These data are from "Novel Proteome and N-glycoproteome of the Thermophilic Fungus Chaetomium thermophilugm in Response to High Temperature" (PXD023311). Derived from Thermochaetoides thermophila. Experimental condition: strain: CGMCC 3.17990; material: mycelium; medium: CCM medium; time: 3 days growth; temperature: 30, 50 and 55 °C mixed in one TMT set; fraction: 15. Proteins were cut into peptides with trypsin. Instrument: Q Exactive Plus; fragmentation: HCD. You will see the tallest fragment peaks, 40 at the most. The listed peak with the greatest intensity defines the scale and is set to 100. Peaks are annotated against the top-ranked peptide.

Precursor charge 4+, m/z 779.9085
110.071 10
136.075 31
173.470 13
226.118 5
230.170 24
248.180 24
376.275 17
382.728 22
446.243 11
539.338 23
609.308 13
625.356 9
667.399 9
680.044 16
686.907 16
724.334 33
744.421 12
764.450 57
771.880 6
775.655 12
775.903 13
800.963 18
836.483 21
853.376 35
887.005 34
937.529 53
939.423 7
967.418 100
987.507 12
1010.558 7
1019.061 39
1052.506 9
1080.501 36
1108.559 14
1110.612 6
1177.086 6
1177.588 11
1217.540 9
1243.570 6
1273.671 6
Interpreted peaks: 376.28: y1, 539.34: y2, 667.40: y3, 764.45: y4, 382.73: y4^2, 686.91: y7^2, 744.42: y8^2, 800.96: y9^2, 836.48: y10^2, 887.01: y11^2, 937.53: y12^2, 625.36: y12^3, 1019.06: y13^2, 446.24: b2, 609.31: b3, 724.33: b4, 853.38: b5, 967.42: b6, 1080.50: b7, 1243.57: b8, 1108.56: b15^2, 1177.09: b16^2, 939.42: a6, 1052.51: a7, 775.66: precursor-NH3^4, 226.12: int PQ, 110.07: imm(H), 136.08: imm(Y), 230.17: tag ion, 775.90: precursor-NH3^4 13C, 1177.59: b16^2 13C
Best candidate: [TMT6plex]-TDYDENIYTTAIDK[TMT6plex]NHPQYK[TMT6plex]
Match probability: 0.99
Other contenders: none
Modified residues: a TMT 6/10/11-plex tag on the N-terminus, a TMT 6/10/11-plex tag on K14 and a TMT 6/10/11-plex tag on K20; Monoisotopic mass: 3115.6071 Da; Bond coverage: 17 of 19; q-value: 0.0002; Protein: LsmAD domain-containing protein (CTHT_0015730, G0S224); Protein's organism: Chaetomium thermophilum; Observed mass: 3115.605 Da